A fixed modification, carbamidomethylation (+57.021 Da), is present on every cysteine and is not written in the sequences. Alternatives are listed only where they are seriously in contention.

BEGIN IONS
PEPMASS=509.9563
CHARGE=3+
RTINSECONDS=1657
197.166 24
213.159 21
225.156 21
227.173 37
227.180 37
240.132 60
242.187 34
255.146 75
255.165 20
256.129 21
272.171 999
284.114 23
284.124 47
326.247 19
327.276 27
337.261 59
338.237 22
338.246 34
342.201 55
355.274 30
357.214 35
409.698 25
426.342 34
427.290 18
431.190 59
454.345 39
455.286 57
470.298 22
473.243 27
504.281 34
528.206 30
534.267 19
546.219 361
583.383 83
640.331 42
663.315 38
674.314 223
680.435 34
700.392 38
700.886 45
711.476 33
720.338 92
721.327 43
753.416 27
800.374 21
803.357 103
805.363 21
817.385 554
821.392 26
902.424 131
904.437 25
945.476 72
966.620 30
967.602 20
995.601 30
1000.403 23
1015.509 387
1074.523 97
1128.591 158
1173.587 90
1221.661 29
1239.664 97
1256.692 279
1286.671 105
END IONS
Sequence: KLLVEKPGEFDPR
Reliability: very high, 99%
Error: +0.9 ppm
Bond coverage: 10 of 12
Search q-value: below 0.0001
Source protein: Fructose-1,6-bisphosphate aldolase (CCNA_03360, A0A0H3CBD8)
Species: Caulobacter vibrioides
Precursor neutral mass: 1526.847 Da
Residues the ladder does not order: F10-D11, P12-R13
Fragment assignments: internal LV 213.159 | b2-NH3 225.156 | b2 242.187 | y2-NH3 255.146 | y2 272.171 | internal PGE 284.124 | internal LLV 326.247 | a3 327.276 | b3-H2O 337.261 | b3-NH3 338.246 | internal LVE 342.201 | b3 355.274 | internal VEK 357.214 | a4 426.342 | internal PGEF 431.190 | b4 454.345 | internal LLVE 455.286 | internal LVEK 470.298 | y8++ 473.243 | prec-NH3+++ 504.281 | y4 534.267 | internal PGEFD 546.219 | b5 583.383 | y5 663.315 | y12++ 700.392 | b6 711.476 | y6 720.338 | y7 817.385 | y8 945.476 | y9 1074.523 | y10 1173.587 | b11-NH3 1239.664 | b11 1256.692 | y11 1286.671

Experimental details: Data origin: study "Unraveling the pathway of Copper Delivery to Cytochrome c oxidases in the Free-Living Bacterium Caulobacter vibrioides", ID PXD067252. The sample was obtained from Caulobacter vibrioides NA1000. Digestion was done with trypsin. The mass spectrometer used for acquisition was timsTOF Pro.